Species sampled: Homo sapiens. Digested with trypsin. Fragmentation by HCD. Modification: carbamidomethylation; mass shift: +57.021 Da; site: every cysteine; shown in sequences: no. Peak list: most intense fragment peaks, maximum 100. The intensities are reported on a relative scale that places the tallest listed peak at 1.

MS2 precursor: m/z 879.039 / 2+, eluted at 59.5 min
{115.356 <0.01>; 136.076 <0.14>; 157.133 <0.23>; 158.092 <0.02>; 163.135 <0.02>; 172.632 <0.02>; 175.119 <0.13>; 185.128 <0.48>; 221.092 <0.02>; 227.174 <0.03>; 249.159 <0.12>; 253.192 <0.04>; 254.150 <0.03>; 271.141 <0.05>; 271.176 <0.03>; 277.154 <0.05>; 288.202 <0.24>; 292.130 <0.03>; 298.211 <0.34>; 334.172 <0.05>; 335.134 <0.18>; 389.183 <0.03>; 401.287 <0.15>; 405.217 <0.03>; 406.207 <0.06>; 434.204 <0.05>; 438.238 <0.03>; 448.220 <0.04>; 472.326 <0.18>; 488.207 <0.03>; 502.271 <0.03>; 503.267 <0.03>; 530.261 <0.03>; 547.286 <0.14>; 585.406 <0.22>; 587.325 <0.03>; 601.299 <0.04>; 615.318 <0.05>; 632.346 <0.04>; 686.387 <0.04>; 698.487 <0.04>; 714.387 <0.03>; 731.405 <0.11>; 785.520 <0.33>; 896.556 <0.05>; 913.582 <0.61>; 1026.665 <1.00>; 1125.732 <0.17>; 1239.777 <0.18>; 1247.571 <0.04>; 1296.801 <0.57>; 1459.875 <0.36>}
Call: AIIYGNVLQSILAIIR
Confidence in the match: 99%
Close rivals: n/a
Formula: C82H141N21O21 | Calculated mass: 1756.0611 Da | Share of listed intensity explained: 89% | Organism: Homo sapiens | Observed mass: 1756.063 Da | Stretches of unproven order: A1-I2
Peak annotations: 175.119 (y1) | 288.202 (y2) | 401.287 (y3) | 472.326 (y4) | 585.406 (y5) | 698.487 (y6) | 785.520 (y7) | 913.582 (y8) | 1026.665 (y9) | 1125.732 (y10) | 1239.777 (y11) | 1296.801 (y12) | 1459.875 (y13) | 185.128 (b2) | 298.211 (b3) | 632.346 (b6) | 731.405 (b7) | 158.092 (y1-NH3) | 271.176 (y2-NH3) | 896.556 (y8-NH3) | 615.318 (b6-NH3) | 714.387 (b7-NH3) | 157.133 (a2) | 221.092 (internal YG) | 227.174 (internal II) | 249.159 (internal IY-CO) | 271.141 (internal GNV) | 277.154 (internal IY) | 335.134 (internal YGN) | 434.204 (internal YGNV) | 448.220 (internal IYGN) | 136.076 (Y immonium)